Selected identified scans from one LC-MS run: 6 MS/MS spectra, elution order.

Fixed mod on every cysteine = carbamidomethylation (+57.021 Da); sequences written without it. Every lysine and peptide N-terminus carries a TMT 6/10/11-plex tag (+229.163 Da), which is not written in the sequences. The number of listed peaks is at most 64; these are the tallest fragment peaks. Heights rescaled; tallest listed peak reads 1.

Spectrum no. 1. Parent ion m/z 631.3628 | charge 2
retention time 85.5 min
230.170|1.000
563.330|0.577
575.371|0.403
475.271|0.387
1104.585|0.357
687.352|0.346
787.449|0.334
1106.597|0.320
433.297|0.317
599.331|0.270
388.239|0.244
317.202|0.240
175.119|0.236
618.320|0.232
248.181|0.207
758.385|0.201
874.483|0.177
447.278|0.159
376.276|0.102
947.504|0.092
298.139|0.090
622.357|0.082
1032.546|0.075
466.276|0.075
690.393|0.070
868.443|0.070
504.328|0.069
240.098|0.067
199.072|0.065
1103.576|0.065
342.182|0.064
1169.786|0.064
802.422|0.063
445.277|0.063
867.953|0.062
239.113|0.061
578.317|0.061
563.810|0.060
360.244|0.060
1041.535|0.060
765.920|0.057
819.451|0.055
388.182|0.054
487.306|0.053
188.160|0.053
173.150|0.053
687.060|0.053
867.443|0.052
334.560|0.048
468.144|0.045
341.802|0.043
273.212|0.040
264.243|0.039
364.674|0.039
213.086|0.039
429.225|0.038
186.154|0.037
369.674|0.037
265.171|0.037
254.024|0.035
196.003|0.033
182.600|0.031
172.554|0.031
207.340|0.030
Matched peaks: 230.170 (cleaved tag), 575.371 (y4), 475.271 (b3), 687.352 (b5), 787.449 (y6), 433.297 (y2), 388.239 (b2), 317.202 (b1), 758.385 (b6), 874.483 (y7), 447.278 (a3), 376.276 (y1), 622.357 (p-H2O(2+)), 690.393 (y5), 868.443 (b8-H2O), 504.328 (y3), 360.244 (a2), 487.306 (y3-NH3)
What it could be: {"SASPDAAGK": "confident, 99%"}
Modified residues: only the fixed ones
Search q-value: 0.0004

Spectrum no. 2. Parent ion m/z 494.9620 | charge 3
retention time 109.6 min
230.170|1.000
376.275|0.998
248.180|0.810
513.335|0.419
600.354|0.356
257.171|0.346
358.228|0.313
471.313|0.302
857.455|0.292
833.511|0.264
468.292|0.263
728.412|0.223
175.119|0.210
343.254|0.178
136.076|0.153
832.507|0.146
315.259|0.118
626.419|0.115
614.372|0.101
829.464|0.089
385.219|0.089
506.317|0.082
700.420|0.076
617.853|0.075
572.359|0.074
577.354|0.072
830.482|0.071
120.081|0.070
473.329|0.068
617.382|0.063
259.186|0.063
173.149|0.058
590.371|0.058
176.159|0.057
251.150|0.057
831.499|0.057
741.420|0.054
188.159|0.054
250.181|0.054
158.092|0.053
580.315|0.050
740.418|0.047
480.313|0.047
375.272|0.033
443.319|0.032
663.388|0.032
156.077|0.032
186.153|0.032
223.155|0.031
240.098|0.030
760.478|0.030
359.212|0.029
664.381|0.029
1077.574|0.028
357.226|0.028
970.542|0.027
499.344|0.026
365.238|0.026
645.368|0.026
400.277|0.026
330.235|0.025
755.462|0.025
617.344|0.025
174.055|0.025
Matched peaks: 230.170 (cleaved tag), 376.275 (y1), 513.335 (y2), 600.354 (b3), 257.171 (y2(2+)), 358.228 (b1), 471.313 (b2), 857.455 (b5), 728.412 (b4), 626.419 (y3), 829.464 (a5), 700.420 (a4), 572.359 (a3), 251.150 (int LH), 443.319 (a2), 223.155 (int LH-CO), 970.542 (b6), 330.235 (a1), 755.462 (y4)
What it could be: {"QLEQELHK": "confident, 99%"}
Modified residues: only the fixed ones
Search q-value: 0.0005

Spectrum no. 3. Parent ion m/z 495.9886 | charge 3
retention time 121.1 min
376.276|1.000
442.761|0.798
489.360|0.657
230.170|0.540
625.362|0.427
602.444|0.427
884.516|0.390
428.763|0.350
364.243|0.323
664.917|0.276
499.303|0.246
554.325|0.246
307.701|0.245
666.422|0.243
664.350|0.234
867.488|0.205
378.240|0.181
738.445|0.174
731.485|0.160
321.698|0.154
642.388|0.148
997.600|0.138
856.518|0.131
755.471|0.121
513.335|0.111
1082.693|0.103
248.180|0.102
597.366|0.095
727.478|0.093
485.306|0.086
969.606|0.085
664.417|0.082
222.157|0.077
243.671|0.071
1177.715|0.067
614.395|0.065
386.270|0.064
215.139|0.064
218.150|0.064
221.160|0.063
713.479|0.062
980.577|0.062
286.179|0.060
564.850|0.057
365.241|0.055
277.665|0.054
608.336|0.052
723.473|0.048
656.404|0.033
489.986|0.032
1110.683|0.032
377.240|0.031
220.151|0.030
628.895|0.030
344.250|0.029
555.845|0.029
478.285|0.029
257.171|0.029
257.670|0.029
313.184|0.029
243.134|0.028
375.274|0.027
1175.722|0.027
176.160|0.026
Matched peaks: 376.276 (y1), 442.761 (b6(2+)), 489.360 (y2), 230.170 (cleaved tag), 625.362 (b4-NH3), 602.444 (y3), 884.516 (b6), 499.303 (b7(2+)), 554.325 (b3-NH3), 867.488 (b6-NH3), 378.240 (b5(2+)), 738.445 (b5-NH3), 731.485 (y4), 321.698 (b4(2+)), 642.388 (b4), 997.600 (b7), 856.518 (a6), 755.471 (b5), 1082.693 (a8), 727.478 (a5), 969.606 (a7), 614.395 (a4), 386.270 (b1), 215.139 (int LE-CO), 713.479 (y4-H2O), 980.577 (b7-NH3), 286.179 (b3(2+)), 277.665 (b3-NH3(2+)), 489.986 (p-H2O(3+)), 1110.683 (b8), 555.845 (b8(2+)), 257.670 (b2(2+)), 313.184 (b4-NH3(2+)), 243.134 (int LE)
What it could be: {"RQGALELIK": "confident, 99%"}
Modified residues: only the fixed ones
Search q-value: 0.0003

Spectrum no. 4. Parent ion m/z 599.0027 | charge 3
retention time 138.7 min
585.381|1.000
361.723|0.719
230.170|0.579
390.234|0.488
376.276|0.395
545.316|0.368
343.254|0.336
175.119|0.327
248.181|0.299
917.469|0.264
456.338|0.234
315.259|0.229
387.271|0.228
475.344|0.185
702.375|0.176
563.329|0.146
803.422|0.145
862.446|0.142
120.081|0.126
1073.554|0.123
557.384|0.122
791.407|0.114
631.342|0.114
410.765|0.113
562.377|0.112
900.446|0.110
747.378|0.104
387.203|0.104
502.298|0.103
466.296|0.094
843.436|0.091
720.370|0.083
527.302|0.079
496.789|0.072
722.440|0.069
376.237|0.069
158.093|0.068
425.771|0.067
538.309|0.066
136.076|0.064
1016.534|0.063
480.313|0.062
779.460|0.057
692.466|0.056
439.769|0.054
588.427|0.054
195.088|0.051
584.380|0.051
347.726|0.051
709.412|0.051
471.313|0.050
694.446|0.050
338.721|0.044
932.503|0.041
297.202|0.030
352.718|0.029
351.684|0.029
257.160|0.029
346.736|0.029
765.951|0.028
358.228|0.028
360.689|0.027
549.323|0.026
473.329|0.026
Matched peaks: 585.381 (b3), 361.723 (b4(2+)), 230.170 (cleaved tag), 390.234 (b5(2+)), 343.254 (b1), 175.119 (y1), 917.469 (y8), 456.338 (b2), 315.259 (a1), 387.271 (y3), 702.375 (y6), 803.422 (y7), 1073.554 (y10), 557.384 (a3), 631.342 (y5), 900.446 (y8-NH3), 502.298 (y4), 496.789 (b7(2+)), 722.440 (b4), 158.093 (y1-NH3), 538.309 (b8-H2O(2+)), 1016.534 (y9), 779.460 (b5), 439.769 (b6(2+)), 195.088 (int HG), 694.446 (a4), 352.718 (b4-H2O(2+)), 257.160 (y2-NH3)
What it could be: {"LIEHGVNTAEDLVR": "confident, 99%"}
Modified residues: only the fixed ones
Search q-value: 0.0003

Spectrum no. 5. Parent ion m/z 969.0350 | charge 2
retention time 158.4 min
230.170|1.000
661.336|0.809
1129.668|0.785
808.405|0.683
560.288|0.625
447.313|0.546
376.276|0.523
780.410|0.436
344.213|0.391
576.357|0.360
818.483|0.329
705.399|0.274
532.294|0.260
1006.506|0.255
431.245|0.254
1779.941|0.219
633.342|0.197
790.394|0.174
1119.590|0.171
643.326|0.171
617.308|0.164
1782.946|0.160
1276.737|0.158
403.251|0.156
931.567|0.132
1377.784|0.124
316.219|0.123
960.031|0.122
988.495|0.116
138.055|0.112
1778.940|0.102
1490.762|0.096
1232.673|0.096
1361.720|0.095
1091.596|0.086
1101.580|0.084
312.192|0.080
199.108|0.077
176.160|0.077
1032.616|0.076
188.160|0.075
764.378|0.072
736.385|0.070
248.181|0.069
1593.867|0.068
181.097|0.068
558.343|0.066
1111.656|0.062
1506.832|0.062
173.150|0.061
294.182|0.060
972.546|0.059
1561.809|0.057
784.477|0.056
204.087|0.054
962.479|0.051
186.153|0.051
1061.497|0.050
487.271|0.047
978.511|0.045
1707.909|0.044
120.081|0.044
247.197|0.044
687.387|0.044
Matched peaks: 230.170 (cleaved tag), 661.336 (b4), 1129.668 (y8), 808.405 (b5), 560.288 (b3), 447.313 (y2), 376.276 (y1), 780.410 (a5), 344.213 (b1), 576.357 (y3), 818.483 (y5), 705.399 (y4), 532.294 (a3), 1006.506 (b7), 431.245 (b2), 633.342 (a4), 790.394 (b5-H2O), 1119.590 (b8), 643.326 (b4-H2O), 1276.737 (y9), 403.251 (a2), 931.567 (y6), 1377.784 (y10), 316.219 (a1), 960.031 (p-H2O(2+)), 988.495 (b7-H2O), 1490.762 (b11), 1232.673 (b9), 1361.720 (b10), 1091.596 (a8), 1101.580 (b8-H2O), 312.192 (int PTI), 199.108 (int PT), 1032.616 (y7), 1593.867 (y12), 181.097 (int PT-H2O), 558.343 (y3-H2O), 1111.656 (y8-H2O), 1506.832 (y11), 294.182 (int PTI-H2O), 1561.809 (b12), 978.511 (a7), 120.081 (imm(F)), 687.387 (y4-H2O)
What it could be: {"NSETFPTILEEAK": "confident, 99%"}
Modified residues: only the fixed ones
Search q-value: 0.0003

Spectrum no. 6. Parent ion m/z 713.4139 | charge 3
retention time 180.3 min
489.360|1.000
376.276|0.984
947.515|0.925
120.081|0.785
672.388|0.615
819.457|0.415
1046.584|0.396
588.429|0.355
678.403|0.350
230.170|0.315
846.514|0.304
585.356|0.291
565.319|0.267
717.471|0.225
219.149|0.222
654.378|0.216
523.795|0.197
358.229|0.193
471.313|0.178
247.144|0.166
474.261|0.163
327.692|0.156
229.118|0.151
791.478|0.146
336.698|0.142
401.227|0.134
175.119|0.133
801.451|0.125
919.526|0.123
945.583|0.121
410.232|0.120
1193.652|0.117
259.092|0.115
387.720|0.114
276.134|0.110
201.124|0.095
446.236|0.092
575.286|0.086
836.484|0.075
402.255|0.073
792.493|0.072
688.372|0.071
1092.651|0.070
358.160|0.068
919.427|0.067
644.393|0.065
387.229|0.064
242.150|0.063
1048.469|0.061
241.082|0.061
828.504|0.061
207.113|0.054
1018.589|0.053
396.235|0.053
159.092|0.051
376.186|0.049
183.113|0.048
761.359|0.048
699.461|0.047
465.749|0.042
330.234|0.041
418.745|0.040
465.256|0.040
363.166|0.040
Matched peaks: 489.360 (y2), 376.276 (y1), 947.515 (b6), 120.081 (imm(F)), 672.388 (b4), 819.457 (b5), 1046.584 (b7), 588.429 (y3), 230.170 (cleaved tag), 846.514 (y5), 585.356 (b3), 717.471 (y4), 219.149 (int VF-CO), 654.378 (b4-H2O), 358.229 (b1), 471.313 (b2), 247.144 (int VF), 229.118 (int VE), 801.451 (b5-H2O), 919.526 (a6), 945.583 (y6), 1193.652 (b8), 259.092 (int EE), 276.134 (int FQ), 201.124 (int VE-CO), 1092.651 (y7), 358.160 (int VEE), 644.393 (a4), 241.082 (int EE-H2O), 828.504 (y5-H2O), 1018.589 (a7), 376.186 (int FVE), 699.461 (y4-H2O), 330.234 (a1), 363.166 (int SFQ)
What it could be: {"QINSFQVFVEEVLK": "confident, 99%"}
Modified residues: only the fixed ones
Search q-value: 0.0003

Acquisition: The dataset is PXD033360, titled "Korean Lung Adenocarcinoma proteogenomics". Material from Homo sapiens was analysed. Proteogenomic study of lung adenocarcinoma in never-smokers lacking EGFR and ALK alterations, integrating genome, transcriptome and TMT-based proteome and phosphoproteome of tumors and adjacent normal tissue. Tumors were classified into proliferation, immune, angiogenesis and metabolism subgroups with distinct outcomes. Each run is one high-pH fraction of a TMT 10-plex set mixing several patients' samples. Conditions of this sample: material: lung tissue; clinical group: never-smoker lung adenocarcinoma without EGFR or ALK alteration; extract: tryptic peptides, high-pH reversed-phase fraction, global proteome; fraction: 8. The sample was digested using trypsin. Instrument used: Q Exactive. Fragmentation used: HCD.